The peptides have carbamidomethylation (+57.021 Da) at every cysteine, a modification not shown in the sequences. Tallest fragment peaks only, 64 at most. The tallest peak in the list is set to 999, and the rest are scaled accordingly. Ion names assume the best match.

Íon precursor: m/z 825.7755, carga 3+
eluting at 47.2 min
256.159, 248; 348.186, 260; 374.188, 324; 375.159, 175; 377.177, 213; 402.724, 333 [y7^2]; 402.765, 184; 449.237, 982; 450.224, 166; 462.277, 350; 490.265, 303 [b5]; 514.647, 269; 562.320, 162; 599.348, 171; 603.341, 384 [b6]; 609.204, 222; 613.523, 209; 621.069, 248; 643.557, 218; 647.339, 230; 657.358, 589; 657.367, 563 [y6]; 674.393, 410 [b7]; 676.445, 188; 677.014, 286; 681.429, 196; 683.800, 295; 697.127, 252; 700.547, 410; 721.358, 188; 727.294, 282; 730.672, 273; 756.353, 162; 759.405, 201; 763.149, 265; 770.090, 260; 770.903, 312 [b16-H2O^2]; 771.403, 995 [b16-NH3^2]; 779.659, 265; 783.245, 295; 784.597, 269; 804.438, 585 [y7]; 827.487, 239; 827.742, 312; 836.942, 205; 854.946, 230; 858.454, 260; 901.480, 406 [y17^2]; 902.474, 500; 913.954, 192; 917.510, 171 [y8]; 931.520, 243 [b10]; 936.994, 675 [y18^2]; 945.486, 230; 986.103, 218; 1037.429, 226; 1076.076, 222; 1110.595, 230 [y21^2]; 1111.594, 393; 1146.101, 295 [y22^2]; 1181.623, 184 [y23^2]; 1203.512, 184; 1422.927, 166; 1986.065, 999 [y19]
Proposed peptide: IAAAYIASGLDPDKATIFPQSAVR, very likely, 90%
Calculated mass: 2474.3169 Da
Precursor mass error: -4.9 ppm
Intensity explained: 35%
Cleavages seen: 10 of 23
Taxon: Caulobacter vibrioides
Precursor neutral mass: 2474.305 Da

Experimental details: The sample material stems from Caulobacter vibrioides NA1000. The sample: strain: NA1000; medium: PYE. Cleavage enzyme: trypsin. Mass spectrometer: timsTOF Pro.